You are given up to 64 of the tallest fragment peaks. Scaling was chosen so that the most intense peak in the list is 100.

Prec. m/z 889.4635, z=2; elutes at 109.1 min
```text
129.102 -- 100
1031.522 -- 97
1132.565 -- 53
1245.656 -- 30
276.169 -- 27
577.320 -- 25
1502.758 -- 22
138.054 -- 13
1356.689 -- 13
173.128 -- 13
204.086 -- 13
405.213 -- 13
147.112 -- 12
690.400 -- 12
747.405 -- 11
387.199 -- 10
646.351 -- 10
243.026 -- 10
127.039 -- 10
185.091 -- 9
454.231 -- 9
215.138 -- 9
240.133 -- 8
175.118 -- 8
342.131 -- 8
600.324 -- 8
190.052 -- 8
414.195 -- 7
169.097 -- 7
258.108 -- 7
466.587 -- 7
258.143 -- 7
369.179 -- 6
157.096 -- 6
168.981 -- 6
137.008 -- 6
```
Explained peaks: y1-H2O 129.102, y9 1031.522, y10 1132.565, y11 1245.656, b2 276.169, y5 577.320, b13 1502.758, y12-NH3 1356.689, b3 405.213, y1 147.112, y6 690.400, b6 747.405, b3-H2O 387.199, b5 646.351, internal LT 215.138, internal EQ 258.108, y2-H2O 258.143
Proposed sequence: FKEQLTPDEITSLEK (very high)
Monoisotopic mass: 1776.9145 Da
Matched intensity: 74%
Bonds covered: 9 of 14
Protein match: Transcription factor A, mitochondrial (TFAM, F7FXP0)
Residues: 117-131
Measured neutral mass: 1776.912 Da

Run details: Species in the dataset: Macaca mulatta and Rattus norvegicus. The sample: material: dorsolateral prefrontal cortex; time: 15.5 years of age; age group: young; extract: heat-stable fraction, total lysate (unenriched). The enzyme used for digestion was trypsin. What were the spectra measured on? Q Exactive.